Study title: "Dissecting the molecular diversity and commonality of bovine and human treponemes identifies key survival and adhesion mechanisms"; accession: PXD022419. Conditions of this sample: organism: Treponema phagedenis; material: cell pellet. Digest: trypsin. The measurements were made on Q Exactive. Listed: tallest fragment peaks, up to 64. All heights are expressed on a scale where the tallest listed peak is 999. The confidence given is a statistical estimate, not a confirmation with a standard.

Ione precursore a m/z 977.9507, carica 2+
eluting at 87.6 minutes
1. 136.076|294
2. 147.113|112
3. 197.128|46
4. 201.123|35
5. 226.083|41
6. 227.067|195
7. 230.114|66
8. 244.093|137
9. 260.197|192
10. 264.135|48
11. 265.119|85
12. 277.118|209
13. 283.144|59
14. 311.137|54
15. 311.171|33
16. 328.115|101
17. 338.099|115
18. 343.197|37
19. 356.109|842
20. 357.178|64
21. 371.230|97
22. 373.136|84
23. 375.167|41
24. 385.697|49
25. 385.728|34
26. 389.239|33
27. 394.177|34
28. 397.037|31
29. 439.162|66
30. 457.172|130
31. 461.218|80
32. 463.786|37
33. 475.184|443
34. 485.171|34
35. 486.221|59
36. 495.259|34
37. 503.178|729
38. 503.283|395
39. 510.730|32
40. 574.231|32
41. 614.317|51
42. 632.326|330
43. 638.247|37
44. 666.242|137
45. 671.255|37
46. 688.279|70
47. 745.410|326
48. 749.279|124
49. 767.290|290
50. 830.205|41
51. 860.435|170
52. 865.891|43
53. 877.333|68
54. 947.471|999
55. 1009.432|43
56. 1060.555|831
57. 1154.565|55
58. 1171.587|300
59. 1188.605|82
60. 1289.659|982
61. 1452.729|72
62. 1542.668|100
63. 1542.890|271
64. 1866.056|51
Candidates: {"[Gln->pyro-Glu]-QDEFYTQLSDIENELK": "firm, 99%"}
Modified residues: cyclisation to pyroglutamate on the N-terminus
Molecular formula: C86H127N19O33
Bonds covered: 14 of 15
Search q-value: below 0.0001
Measured neutral mass: 1953.887 Da
Ions assigned: 136.076 is imm. Y | 147.113 is y1 | 201.123 is internal-LS | 226.083 is internal-EN-H2O | 227.067 is b2 | 230.114 is internal-TQ | 244.093 is internal-EN | 260.197 is y2 | 265.119 is internal-YT | 277.118 is internal-EF | 283.144 is internal-FY-CO | 311.137 is internal-FY | 328.115 is a3 | 338.099 is b3-H2O | 343.197 is internal-TQL | 356.109 is b3 | 357.178 is internal-IEN | 371.230 is y3-H2O | 373.136 is internal-ENE | 389.239 is y3 | 475.184 is a4 | 485.171 is b4-H2O | 486.221 is internal-IENE | 503.178 is b4 | 503.283 is y4 | 614.317 is y5-H2O | 632.326 is y5 | 638.247 is a5 | 666.242 is b5 | 745.410 is y6 | 749.279 is b6-H2O | 767.290 is b6 | 860.435 is y7 | 877.333 is b7-H2O | 947.471 is y8 | 1060.555 is y9 | 1171.587 is y10-NH3 | 1188.605 is y10 | 1289.659 is y11 | 1452.729 is y12